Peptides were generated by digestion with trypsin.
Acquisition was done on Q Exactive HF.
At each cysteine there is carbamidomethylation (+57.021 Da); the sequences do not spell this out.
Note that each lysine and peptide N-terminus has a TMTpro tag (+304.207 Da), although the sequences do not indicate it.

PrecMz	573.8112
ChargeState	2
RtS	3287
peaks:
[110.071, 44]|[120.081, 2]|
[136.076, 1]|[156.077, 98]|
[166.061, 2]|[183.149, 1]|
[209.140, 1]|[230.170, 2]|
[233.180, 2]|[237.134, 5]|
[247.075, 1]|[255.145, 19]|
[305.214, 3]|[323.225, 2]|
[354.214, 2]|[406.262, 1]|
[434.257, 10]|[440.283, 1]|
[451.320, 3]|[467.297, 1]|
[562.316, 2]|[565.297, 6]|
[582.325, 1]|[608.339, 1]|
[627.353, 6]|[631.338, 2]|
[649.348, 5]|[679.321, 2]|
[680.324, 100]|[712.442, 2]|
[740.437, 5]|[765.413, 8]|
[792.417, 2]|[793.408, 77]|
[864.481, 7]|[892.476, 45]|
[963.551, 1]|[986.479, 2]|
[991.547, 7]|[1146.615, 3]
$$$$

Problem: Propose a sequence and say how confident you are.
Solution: EMDIVVH
Probability: 99%
Other contenders: n/a

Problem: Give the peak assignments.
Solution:
110.071,imm. H
156.077,y1
237.134,y2-H2O
247.075,int(MD)
255.145,y2
305.214,tag ion
354.214,y3
406.262,a1
434.257,b1
467.297,y4
565.297,b2
582.325,y5
680.324,b3
765.413,a4
793.408,b4
864.481,a5
892.476,b5
963.551,a6
991.547,b6
1146.615,prec

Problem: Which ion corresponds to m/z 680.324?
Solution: For m/z 680.324, the assignment is b3: the first 3 residues (EMD), charge 1+.

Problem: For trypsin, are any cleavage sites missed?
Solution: No, none.